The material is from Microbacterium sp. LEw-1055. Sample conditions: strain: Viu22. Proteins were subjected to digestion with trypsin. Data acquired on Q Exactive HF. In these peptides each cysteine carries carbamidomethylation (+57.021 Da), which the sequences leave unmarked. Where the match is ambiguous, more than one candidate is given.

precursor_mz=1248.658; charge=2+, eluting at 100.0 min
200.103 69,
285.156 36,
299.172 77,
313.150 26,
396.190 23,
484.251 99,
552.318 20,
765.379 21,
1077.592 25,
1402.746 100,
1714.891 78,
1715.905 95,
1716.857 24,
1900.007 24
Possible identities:
1. AQVNAIANPTNPEVGEQFLGTVVK (90%)
Mods: none
Share of listed intensity explained: 94%
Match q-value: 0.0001
Protein: Polyribonucleotide nucleotidyltransferase (pnp, A0A147F1T9)
Location: 650-673
Explained peaks: b2 200.103 | int(VNA) 285.156 | b3 299.172 | int(NPT) 313.150 | b4-NH3 396.190 | b5 484.251 | b8-NH3 765.379 | y10 1077.592 | y13 1402.746 | y16 1714.891 | y16 isotope 1715.905 | y18 1900.007